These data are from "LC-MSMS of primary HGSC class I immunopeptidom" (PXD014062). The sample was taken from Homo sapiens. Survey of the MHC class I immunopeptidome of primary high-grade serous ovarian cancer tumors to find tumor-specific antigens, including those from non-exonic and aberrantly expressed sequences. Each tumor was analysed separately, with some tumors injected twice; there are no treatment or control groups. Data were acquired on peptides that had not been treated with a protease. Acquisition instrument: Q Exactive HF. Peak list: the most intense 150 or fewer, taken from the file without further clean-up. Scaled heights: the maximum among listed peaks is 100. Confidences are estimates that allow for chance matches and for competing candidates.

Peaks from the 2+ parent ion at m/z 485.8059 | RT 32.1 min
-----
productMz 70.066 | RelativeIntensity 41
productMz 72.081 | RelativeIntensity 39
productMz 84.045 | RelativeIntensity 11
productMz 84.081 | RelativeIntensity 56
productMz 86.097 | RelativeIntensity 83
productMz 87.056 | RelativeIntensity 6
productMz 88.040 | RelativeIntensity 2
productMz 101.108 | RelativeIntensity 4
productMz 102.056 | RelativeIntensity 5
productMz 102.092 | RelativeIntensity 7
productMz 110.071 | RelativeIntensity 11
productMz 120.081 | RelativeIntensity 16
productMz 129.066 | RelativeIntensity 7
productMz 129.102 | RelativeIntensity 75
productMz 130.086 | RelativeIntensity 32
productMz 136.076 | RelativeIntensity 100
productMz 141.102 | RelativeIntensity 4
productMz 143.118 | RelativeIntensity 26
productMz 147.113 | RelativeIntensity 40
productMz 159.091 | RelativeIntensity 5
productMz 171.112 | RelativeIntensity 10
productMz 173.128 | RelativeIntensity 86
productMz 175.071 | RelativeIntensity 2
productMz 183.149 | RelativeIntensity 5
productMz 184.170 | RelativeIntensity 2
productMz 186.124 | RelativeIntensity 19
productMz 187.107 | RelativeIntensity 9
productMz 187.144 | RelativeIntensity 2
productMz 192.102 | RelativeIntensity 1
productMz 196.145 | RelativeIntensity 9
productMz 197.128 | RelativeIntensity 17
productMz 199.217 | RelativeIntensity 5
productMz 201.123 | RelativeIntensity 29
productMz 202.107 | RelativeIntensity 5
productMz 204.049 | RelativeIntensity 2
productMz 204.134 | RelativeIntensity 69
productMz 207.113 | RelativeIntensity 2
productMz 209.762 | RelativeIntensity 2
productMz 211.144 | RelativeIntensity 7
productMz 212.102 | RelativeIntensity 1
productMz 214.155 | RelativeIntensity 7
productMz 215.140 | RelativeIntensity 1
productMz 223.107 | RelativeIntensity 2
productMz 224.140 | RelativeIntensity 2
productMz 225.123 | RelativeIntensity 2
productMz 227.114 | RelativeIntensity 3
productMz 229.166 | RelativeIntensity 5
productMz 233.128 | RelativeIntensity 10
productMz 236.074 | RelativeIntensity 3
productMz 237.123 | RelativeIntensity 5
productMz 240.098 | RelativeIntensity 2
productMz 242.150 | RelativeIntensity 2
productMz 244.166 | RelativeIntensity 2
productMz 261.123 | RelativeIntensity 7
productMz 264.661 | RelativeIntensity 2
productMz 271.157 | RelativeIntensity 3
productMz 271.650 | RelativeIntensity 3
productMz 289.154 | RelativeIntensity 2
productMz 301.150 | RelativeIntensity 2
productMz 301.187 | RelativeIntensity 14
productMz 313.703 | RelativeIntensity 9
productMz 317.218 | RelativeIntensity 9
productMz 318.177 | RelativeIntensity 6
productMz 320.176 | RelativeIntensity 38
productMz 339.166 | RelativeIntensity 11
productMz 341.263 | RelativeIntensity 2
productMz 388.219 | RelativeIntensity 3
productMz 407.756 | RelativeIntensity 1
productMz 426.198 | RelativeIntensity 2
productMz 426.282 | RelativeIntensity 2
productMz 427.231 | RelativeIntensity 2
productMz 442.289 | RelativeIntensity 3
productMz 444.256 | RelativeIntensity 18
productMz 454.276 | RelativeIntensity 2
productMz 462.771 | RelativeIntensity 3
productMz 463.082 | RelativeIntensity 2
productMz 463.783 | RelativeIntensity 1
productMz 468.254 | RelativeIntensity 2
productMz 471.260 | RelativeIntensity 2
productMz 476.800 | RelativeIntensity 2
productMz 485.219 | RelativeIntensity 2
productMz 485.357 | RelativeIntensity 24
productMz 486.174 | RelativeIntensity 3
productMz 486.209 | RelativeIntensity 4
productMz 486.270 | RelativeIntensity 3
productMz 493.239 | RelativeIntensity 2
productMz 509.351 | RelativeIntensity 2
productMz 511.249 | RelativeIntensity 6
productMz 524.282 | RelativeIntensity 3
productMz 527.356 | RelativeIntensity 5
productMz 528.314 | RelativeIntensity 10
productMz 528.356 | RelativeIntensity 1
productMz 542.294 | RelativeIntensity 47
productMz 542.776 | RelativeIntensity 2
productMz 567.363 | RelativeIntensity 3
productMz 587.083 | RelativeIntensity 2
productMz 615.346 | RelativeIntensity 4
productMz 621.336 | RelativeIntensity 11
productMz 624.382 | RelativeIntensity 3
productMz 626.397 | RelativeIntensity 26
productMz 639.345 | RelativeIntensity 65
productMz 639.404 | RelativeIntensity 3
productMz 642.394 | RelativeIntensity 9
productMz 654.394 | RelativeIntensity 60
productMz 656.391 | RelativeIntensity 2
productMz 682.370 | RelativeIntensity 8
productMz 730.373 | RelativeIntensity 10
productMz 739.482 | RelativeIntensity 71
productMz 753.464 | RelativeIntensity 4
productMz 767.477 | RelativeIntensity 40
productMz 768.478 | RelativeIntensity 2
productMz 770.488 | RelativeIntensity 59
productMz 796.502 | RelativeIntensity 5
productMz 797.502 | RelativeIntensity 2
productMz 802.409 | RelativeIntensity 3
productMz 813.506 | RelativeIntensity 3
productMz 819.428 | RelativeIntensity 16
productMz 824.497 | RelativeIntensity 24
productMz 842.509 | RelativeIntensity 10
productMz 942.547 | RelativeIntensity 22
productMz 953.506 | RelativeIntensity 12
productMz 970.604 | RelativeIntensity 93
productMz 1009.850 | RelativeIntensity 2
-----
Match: TVLRPSLGK
Confidence in the match: 0.95
Modifications: none
Chemical formula: C43H79N13O12
Theoretical neutral mass: 969.5971 Da
Intensity explained: 57%
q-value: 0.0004
Protein match: Wee1-like protein kinase 2 (WEE2, P0C1S8)
Position in protein: 484-492
Organism: Homo sapiens
Observed mass: 969.597 Da
Explained peaks: 70.066 imm. P, 72.081 imm. V, 84.081 imm. K-NH3, 86.097 imm. L/I, 101.108 imm. K, 129.102 y(1)-H2O, 130.086 y(1)-NH3, 147.113 y(1), 173.128 a(2), 186.124 y(2)-H2O, 187.107 y(2)-NH3, 201.123 b(2), 204.134 y(2), 242.150 y(5)-H2O²⁺, 317.218 y(3), 454.276 internal LRPS, 476.800 parent-H2O²⁺, 567.363 b(5), 626.397 a(6), 654.394 b(6), 739.482 a(7), 753.464 y(7)-NH3, 767.477 b(7), 768.478 b(7) 13C, 770.488 y(7), 796.502 a(8), 797.502 a(8) 13C, 824.497 b(8), 970.604 parent
Probably co-isolated: GIYPPGSPGK/2 at m/z 486.76, with 171.112 b(2), 301.187 y(3), 388.219 y(4), 542.294 y(6), 639.345 y(7), 802.409 y(8)